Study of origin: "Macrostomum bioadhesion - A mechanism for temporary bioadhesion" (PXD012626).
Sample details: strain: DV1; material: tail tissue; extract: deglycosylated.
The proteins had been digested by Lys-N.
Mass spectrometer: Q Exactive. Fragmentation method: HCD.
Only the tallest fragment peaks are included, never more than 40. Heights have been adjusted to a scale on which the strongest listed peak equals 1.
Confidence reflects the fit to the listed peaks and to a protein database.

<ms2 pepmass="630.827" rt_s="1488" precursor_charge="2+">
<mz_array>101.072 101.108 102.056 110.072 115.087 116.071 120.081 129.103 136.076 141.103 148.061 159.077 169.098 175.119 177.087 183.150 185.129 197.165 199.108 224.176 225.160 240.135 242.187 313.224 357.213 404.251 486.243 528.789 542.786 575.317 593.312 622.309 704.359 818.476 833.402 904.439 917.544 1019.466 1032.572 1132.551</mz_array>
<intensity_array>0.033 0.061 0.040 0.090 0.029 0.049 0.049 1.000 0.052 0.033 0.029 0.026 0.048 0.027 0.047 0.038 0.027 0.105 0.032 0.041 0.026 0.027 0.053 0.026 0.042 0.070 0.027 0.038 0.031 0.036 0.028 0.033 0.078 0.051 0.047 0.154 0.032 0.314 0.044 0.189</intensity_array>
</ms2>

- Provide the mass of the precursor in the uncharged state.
  Evaluating 2 × (m/z − 1.00728) gives 1259.639 Da.

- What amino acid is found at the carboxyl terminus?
  That is glycine (G).

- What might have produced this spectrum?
  KLDAEERELTG
Confidence: secure

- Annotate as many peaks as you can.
  101.108: a1 | 102.056: E immonium | 159.077: y2-H2O | 177.087: y2 | 224.176: b2-H2O | 225.160: b2-NH3 | 242.187: b2 | 357.213: b3 | 486.243: b8++ | 542.786: b9++ | 575.317: y5 | 593.312: b10++ | 622.309: p-NH3++ | 704.359: y6 | 833.402: y7 | 904.439: y8 | 1019.466: y9 | 1132.551: y10

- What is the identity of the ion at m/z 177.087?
  It is y2 at m/z 177.087: the last 2 residues (TG), charge 1+.